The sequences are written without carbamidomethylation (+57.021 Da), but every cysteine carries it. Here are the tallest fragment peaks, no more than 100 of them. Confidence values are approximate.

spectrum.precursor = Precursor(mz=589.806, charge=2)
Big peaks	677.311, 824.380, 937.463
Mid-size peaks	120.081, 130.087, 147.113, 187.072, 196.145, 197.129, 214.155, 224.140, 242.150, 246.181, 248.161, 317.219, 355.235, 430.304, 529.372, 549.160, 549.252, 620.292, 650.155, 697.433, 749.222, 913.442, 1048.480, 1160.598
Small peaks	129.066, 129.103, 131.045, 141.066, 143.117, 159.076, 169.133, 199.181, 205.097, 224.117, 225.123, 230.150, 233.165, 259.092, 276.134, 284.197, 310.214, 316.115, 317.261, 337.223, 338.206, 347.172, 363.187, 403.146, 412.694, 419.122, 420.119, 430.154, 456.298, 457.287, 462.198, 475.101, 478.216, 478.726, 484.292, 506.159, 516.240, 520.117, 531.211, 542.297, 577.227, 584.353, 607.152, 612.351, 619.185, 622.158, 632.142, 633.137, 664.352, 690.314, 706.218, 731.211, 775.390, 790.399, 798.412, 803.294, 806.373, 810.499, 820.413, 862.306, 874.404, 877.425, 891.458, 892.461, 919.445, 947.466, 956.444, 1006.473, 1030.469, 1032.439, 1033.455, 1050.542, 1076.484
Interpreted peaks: 120.08 is imm. F, 129.07 is internal-GA, 129.10 is y1-H2O, 130.09 is y1-NH3, 147.11 is y1, 159.08 is internal-AD-CO, 187.07 is internal-AD, 205.10 is internal-FG, 214.16 is a2, 224.14 is b2-H2O, 225.12 is b2-NH3, 230.15 is y2-H2O, 242.15 is b2, 248.16 is y2, 276.13 is internal-FGA, 337.22 is b3-H2O, 338.21 is b3-NH3, 347.17 is internal-FGAA, 355.24 is b3, 363.19 is y3, 403.15 is internal-ADDT, 412.69 is y8^2, 478.22 is y4, 484.29 is b4-H2O, 542.30 is b5-NH3, 549.25 is y5, 612.35 is b6-H2O, 620.29 is y6, 677.31 is y7, 798.41 is b8-H2O, 806.37 is y8-H2O, 824.38 is y8, 913.44 is b9-H2O, 919.45 is y9-H2O, 937.46 is y9, 1050.54 is y10
Proposed peptide: QLIFGAADDTK
Confidence in the match: 99%
Modifications: none
Calculated monoisotopic mass: 1177.5979 Da
Intensity explained: 62%
Backbone bonds with an ion: 10 of 10
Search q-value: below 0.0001
Precursor neutral mass: 1177.597 Da
Residues the ladder does not order: none

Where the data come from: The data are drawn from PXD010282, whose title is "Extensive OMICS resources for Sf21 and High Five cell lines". The study covers Spodoptera frugiperda and Trichoplusia ni. Experimental condition: strain: High Five; material: cells; extract: tryptic peptides, high pH reversed-phase prefractionated; method: MaxQuant Andromeda peak list, HCD FTMS. Protein cleavage by trypsin. Fragment m/z values are singly charged equivalents where a charge could be assigned, and as recorded otherwise.